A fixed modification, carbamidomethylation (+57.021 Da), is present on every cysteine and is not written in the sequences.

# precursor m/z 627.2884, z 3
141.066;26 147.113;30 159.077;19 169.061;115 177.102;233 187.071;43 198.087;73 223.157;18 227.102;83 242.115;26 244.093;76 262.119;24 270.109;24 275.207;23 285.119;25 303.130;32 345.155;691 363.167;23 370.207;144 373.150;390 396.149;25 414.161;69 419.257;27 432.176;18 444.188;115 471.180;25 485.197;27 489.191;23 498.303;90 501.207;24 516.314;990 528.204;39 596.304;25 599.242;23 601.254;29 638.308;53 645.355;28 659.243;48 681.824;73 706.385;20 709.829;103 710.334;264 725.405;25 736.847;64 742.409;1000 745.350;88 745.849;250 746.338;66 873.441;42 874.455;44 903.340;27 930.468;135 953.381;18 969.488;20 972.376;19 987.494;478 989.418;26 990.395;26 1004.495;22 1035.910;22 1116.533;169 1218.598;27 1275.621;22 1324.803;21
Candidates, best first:
- EGGFAGSGTEGGMPEPGSKK (confidence 99%)
Calculated mass: 1878.8418 Da | Error: +0.8 ppm | Bonds covered: 14 of 19 | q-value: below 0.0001 | Organism: Sordaria macrospora | Observed mass: 1878.843 Da | Order not shown by the fragments: E1-G2, G6-T9, G17-S18
Peak labels: 147.113 y1 | 275.207 y2 | 419.257 y4 | 516.314 y5 | 645.355 y6 | 742.409 y7 | 873.441 y8 | 930.468 y9 | 987.494 y10 | 1116.533 y11 | 709.829 y15 2+ | 745.350 y16 2+ | 187.071 b2 | 244.093 b3 | 498.303 y5-H2O | 969.488 y10-H2O | 169.061 b2-H2O | 373.150 b4-H2O | 444.188 b5-H2O | 501.207 b6-H2O | 159.077 a2 | 227.102 int PE | 242.115 int PGS | 262.119 int GGF | 303.130 int GSGT | 363.167 int FAGS | 370.207 int PGSK | 596.304 int PEPGSK

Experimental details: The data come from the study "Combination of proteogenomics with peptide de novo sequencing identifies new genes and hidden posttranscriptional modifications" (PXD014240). Sampled organism(s): Sordaria macrospora. Recorded for this sample: strain: R19027 (wild type); genotype: wild type; genome: PRJNA391581; material: mycelium; time: 7 days; medium: BMM liquid medium; method: trypsin digestion, pH 8. The digesting enzyme was trypsin.